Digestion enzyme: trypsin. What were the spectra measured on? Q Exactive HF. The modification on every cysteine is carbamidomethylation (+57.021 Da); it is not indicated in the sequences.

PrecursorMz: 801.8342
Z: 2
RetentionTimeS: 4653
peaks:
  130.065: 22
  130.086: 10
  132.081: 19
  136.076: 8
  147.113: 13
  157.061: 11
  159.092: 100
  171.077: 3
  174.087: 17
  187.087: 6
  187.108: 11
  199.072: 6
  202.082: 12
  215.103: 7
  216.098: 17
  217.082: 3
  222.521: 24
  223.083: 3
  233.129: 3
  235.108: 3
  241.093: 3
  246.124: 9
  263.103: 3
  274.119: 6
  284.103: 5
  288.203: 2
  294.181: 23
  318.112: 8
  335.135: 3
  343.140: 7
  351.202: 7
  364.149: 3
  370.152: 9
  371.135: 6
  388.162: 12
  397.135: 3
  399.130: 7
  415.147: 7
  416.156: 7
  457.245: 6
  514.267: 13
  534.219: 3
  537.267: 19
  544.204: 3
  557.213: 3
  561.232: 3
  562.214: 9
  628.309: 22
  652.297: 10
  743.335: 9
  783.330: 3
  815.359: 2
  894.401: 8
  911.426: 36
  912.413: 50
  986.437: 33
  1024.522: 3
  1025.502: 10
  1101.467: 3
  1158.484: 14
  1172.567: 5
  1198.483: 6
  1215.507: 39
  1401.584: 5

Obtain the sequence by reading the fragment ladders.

The uncharged mass of the precursor at m/z 801.8342 (2+) is 1601.654 Da.

y series from the C-terminal end, starting value H2O + H+ (19.018):
y1 147.113: +128.095 = K
y2 294.181: +147.068 = F
y3 457.245: +163.064 = Y
y4 514.267: +57.022 = G
y5 628.309: +114.042 = N
y6 743.335: +115.026 = D
y8 986.437: +243.102 = a gap that may be D + K, or D + Q, or E + N, or G + W (this step gives no order)
y9 1101.467: +115.030 = D
y10 1158.484: +57.017 = G
y11 1215.507: +57.023 = G
y12 1401.584: +186.077 = W
MH+ - last y ion: 201.08 = a gap that may be N + S (this step gives no order)

From the N-terminus, the b series, with one proton (1.007) as its origin:
b2 202.082: +201.075 = a gap that may be N + S (this step gives no order)
b3 388.162: +186.080 = W

Sequence with mass gaps: (201.075 Da)WGGD(243.102 Da)DNGYFK.

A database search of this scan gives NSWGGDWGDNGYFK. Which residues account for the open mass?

Gap 201.075 -> NS (201.075)
Gap 243.102 -> WG (243.101)
Total: 1601.654 Da calculated, 1601.654 Da from the precursor.

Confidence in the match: 99%
Explained peaks: 130.086 -> y(1)-NH3, 136.076 -> imm Y, 147.113 -> y(1), 159.092 -> imm W, 174.087 -> a(2), 202.082 -> b(2), 246.124 -> int SW-CO, 274.119 -> int SW, 294.181 -> y(2), 335.135 -> int NGY, 370.152 -> b(3)-H2O, 371.135 -> b(3)-NH3, 388.162 -> b(3), 416.156 -> int WGGD, 457.245 -> y(3), 514.267 -> y(4), 628.309 -> y(5), 743.335 -> y(6), 783.330 -> y(7)-NH3, 986.437 -> y(8), 1101.467 -> y(9), 1158.484 -> y(10), 1198.483 -> y(11)-NH3, 1215.507 -> y(11), 1401.584 -> y(12)